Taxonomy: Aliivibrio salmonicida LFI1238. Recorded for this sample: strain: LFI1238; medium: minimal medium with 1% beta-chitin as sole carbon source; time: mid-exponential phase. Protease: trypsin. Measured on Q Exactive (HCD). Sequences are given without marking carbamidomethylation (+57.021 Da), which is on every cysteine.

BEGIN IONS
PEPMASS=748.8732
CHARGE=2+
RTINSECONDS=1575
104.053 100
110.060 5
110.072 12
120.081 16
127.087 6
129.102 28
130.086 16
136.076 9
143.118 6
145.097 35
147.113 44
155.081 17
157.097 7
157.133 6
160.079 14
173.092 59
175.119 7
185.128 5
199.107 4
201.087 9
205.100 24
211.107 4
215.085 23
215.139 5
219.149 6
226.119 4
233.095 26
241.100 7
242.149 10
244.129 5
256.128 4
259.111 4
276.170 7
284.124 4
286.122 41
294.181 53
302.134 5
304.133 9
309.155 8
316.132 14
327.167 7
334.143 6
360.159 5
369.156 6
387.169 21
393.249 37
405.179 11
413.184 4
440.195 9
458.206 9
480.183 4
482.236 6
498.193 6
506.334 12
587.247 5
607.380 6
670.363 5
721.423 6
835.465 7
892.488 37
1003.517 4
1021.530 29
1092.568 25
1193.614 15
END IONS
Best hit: ATMTAEGNNTIVFK
Conf.: secure, 99%
Chemical formula: C64H105N17O22S
Error: -1.5 ppm
Matched intensity: 80%
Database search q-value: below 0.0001
Order taken from the database: A1-T2
Assigned peaks: 104.053 [M immonium], 120.081 [F immonium], 129.102 [y_1-H2O], 130.086 [y_1-NH3], 145.097 [a_2], 147.113 [y_1], 155.081 [b_2-H2O], 173.092 [b_2], 201.087 [int AE], 205.100 [int TM-CO], 215.085 [int TM-H2O], 215.139 [int TI], 233.095 [int TM], 276.170 [y_2-H2O], 284.124 [int TAE-H2O], 286.122 [b_3-H2O], 294.181 [y_2], 302.134 [int TAE], 304.133 [b_3], 316.132 [int TMT-H2O], 334.143 [int TMT], 387.169 [b_4-H2O], 393.249 [y_3], 405.179 [b_4], 458.206 [b_5-H2O], 506.334 [y_4], 587.247 [b_6-H2O], 607.380 [y_5], 721.423 [y_6], 835.465 [y_7], 892.488 [y_8], 1003.517 [y_9-H2O], 1021.530 [y_9], 1092.568 [y_10], 1193.614 [y_11]